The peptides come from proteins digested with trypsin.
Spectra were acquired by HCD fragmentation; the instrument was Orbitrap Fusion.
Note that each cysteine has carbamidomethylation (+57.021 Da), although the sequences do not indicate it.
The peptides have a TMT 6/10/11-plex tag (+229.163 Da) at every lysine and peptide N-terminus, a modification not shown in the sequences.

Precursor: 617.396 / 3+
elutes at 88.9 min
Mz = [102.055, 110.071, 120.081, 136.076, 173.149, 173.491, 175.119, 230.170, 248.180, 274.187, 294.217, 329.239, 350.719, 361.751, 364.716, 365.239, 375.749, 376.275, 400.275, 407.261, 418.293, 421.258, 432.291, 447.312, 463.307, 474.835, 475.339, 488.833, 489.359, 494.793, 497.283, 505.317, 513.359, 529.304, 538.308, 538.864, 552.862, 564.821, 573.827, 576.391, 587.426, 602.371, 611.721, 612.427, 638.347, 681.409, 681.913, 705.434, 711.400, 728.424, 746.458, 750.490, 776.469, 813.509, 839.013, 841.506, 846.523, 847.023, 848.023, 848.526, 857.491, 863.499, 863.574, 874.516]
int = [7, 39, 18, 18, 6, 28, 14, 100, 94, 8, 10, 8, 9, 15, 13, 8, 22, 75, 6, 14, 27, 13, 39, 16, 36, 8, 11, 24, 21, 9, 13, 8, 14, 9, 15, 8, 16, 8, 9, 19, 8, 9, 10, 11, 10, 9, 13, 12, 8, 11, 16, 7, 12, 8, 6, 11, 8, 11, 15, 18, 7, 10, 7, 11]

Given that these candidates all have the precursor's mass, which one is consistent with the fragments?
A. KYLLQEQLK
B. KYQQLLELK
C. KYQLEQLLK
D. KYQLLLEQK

Answer: A

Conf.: 99%
Ions assigned: 230.170 cleaved tag, 376.275 y1+, 432.291 b3++, 488.833 b4++, 375.749 b2++, 489.359 y2+, 136.076 Y immonium, 552.862 b5++, 746.458 y4+, 681.913 b7++ M+1, 874.516 y5+, 294.217 b1++, 611.721 precursor-NH3+++, 681.409 b7++, 587.426 b1+, 750.490 b2+, 102.055 E immonium, 863.574 b3+, 857.491 y5-NH3+